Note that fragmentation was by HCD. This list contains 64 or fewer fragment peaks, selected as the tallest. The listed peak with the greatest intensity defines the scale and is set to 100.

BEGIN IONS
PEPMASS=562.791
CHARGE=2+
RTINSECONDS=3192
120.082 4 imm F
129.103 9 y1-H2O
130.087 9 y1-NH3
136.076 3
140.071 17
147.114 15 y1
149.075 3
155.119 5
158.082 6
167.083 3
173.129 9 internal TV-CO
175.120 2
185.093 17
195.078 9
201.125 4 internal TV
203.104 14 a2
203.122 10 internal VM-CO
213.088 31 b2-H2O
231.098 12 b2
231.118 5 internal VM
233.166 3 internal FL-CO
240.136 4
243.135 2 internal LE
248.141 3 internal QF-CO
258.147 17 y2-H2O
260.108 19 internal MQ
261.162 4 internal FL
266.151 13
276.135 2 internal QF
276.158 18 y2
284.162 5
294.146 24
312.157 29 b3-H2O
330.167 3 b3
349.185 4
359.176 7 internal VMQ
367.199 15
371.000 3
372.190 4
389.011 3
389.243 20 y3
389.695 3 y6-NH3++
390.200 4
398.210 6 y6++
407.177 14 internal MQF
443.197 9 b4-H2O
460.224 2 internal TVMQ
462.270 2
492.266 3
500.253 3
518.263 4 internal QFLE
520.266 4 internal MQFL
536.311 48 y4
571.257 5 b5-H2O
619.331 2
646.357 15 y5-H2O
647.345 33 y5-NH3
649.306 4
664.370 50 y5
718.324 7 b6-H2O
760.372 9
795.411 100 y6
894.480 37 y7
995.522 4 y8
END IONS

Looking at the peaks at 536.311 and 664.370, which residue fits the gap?
Peak-to-peak difference 128.059; matches glutamine (Q), residue mass 128.059.

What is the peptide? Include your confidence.
ETVMQFLEK - near certain, 99%

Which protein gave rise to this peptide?
Mitochondrial intermediate peptidase (MIPEP, Q99797), residues 315 to 323.

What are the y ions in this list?
y1, y2, y3, y4, y5, y6, y7 and y8.